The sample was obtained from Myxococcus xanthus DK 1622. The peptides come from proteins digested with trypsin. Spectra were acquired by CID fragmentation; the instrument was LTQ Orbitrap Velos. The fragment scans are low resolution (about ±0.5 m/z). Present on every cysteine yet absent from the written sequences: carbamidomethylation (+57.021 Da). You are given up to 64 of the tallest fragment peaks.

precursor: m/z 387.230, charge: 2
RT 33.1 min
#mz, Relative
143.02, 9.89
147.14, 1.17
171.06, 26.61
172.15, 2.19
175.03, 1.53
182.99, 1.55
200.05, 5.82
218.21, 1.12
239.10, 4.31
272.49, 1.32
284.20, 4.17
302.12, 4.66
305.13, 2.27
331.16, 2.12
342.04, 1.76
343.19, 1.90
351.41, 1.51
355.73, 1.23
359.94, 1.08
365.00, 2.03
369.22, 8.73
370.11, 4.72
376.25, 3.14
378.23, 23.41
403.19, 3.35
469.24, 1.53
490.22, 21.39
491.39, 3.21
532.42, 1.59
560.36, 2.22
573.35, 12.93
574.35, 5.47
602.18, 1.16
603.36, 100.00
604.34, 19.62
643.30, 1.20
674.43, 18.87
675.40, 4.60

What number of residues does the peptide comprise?
Length: 8 residues.

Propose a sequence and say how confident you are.
  VAINASAK 99%

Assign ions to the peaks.
a2 = 143.02, y1 = 147.14, b2 = 171.06, y2-H2O = 200.05, b3 = 284.20, y6^2 = 302.12, y3 = 305.13, y4 = 376.25, parent-H2O^2 = 378.23, b5 = 469.24, y5 = 490.22, y5+i = 491.39, y6 = 603.36, y6+i = 604.34, y7 = 674.43, y7+i = 675.40

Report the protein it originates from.
Bactofilin BacN (bacN, Q1D3H0), residues 74 to 81.

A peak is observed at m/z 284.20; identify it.
Peak m/z 284.20 -> b3: the first 3 residues (VAI), charge 1+.

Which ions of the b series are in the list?
b2, b3 and b5.